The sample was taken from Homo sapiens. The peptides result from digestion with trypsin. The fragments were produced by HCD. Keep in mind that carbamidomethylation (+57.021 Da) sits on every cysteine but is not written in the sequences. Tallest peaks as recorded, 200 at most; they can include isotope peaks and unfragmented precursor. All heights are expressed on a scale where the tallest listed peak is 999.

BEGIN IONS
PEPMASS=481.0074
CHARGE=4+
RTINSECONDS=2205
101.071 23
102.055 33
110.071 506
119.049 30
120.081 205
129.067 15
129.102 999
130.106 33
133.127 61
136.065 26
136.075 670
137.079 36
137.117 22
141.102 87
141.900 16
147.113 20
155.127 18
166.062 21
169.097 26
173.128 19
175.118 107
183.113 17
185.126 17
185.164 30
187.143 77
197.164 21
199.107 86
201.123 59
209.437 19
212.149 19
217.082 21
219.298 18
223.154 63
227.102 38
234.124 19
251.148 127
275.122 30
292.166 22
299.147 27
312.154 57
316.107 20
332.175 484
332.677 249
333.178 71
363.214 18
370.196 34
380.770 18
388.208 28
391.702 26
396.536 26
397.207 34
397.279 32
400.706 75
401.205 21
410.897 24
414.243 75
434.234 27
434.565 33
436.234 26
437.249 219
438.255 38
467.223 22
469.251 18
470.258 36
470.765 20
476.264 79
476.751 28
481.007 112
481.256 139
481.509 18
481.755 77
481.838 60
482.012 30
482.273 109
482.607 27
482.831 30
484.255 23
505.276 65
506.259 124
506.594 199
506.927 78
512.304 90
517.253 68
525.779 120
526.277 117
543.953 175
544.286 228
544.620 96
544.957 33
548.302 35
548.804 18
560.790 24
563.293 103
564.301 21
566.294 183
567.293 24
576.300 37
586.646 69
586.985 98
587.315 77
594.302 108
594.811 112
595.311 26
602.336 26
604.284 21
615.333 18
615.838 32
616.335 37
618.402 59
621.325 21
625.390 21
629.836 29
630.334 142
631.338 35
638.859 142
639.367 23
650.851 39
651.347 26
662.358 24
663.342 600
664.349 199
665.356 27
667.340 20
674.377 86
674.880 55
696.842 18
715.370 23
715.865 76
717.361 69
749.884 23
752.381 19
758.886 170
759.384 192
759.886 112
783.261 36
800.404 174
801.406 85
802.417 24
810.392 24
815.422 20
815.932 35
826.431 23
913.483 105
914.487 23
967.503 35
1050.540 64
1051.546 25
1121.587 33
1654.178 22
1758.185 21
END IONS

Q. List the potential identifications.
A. YKLSEIHHLHPEYVR
Estimated confidence: secure, 99%

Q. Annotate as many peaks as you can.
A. 175.12 -> y1 | 437.25 -> y3 | 566.29 -> y4 | 663.34 -> y5 | 332.18 -> y5 2+ | 800.40 -> y6 | 400.71 -> y6 2+ | 913.48 -> y7 | 1050.54 -> y8 | 525.78 -> y8 2+ | 594.30 -> y9 2+ | 396.54 -> y9 3+ | 650.85 -> y10 2+ | 434.23 -> y10 3+ | 715.37 -> y11 2+ | 758.89 -> y12 2+ | 506.26 -> y12 3+ | 815.42 -> y13 2+ | 543.95 -> y13 3+ | 586.65 -> y14 3+ | 292.17 -> b2 | 621.33 -> b5 | 436.23 -> b7 2+ | 1121.59 -> b9 | 629.84 -> b10 2+ | 391.70 -> y6-H2O 2+ | 517.25 -> y8-NH3 2+ | 749.88 -> y12-H2O 2+ | 604.28 -> b5-NH3 | 476.75 -> prec-NH3 4+ | 481.01 -> prec 4+ | 173.13 -> internal LS-CO | 183.11 -> internal LS-H2O | 199.11 -> internal PE-CO | 201.12 -> internal LS | 217.08 -> internal SE | 223.15 -> internal IH-CO | 227.10 -> internal PE | 251.15 -> internal IH | 275.12 -> internal HH | 388.21 -> internal IHH | 467.22 -> internal SEIH | 102.06 -> imm. E | 110.07 -> imm. H | 136.08 -> imm. Y | 137.08 -> imm. Y isotope | 332.68 -> y5 2+ isotope | 333.18 -> y5 2+ 2nd isotope | 401.21 -> y6 2+ isotope | 434.57 -> y10 3+ isotope | 438.26 -> y3 isotope | 481.26 -> prec 4+ isotope | 481.51 -> prec 4+ 2nd isotope | 506.59 -> y12 3+ isotope | 506.93 -> y12 3+ 2nd isotope | 526.28 -> y8 2+ isotope | 544.29 -> y13 3+ isotope | 544.62 -> y13 3+ 2nd isotope | 544.96 -> y13 3+ 3rd isotope | 567.29 -> y4 isotope | 586.99 -> y14 3+ isotope | 587.32 -> y14 3+ 2nd isotope | 651.35 -> y10 2+ isotope | 664.35 -> y5 isotope | 665.36 -> y5 2nd isotope | 759.38 -> y12 2+ isotope | 759.89 -> y12 2+ 2nd isotope | 801.41 -> y6 isotope | 802.42 -> y6 2nd isotope | 914.49 -> y7 isotope | 1051.55 -> y8 isotope

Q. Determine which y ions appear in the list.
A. y1, y3, y4, y5, y6, y7, y8, y9, y10, y11, y12, y13 and y14.

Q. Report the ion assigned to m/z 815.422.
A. It is y13 2+ at m/z 815.422: the last 13 residues (LSEIHHLHPEYVR), charge 2+.

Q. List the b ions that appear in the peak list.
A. b2, b5, b7, b9 and b10.